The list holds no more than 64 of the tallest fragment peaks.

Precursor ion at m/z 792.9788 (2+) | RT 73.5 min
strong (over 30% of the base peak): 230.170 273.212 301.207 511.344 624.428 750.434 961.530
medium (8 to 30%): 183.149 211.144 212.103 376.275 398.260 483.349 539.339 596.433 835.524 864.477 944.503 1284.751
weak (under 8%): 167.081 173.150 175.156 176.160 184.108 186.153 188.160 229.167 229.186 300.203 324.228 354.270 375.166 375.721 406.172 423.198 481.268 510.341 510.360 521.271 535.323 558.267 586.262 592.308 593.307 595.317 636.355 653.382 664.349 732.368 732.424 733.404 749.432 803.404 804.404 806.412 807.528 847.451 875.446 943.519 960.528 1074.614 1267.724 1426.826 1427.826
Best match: [+229.1629]-APLIPNPNYK[+229.1629]
Confidence: near certain, 99%
PTMs: a TMT 6/10/11-plex tag on the N-terminus and a TMT 6/10/11-plex tag on K10
Formula: C69[13C]8H123N15[15N]2O18
Precursor mass error: -0.7 ppm
Matched intensity: 90%
Bond coverage: 9 of 9
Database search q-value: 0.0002
Observed mass: 1583.943 Da
Residues the ladder does not order: none
Labelled peaks:
int(PL-CO)	183.149
int(PN-CO)	184.108
int(PL)	211.144
int(PN)	212.103
whole tag	230.170
a1	273.212
b1	301.207
int(PLI)	324.228
int(PNY)	375.166
y1	376.275
b2	398.260
int(PNPN)	423.198
y6++	481.268
a3	483.349
b3	511.344
int(PLIPN)	535.323
y2	539.339
int(PNPNY)	586.262
a4	596.433
b4	624.428
y3-NH3	636.355
y3	653.382
y4-H2O	732.424
y4-NH3	733.404
y4	750.434
a6	807.528
b6	835.524
y5-NH3	847.451
y5	864.477
y6-NH3	944.503
y6	961.530
y7	1074.614
y9-NH3	1267.724
y9	1284.751

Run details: Sample from Drosophila melanogaster. Experimental condition: run type: fraction series; strain: w1118; material: thorax (skeletal muscle), male; mixed conditions: age 1 week and 8 weeks; fraction: 8. Proteins were digested with trypsin. Fragmentation was carried out by HCD, with Orbitrap Fusion as the instrument.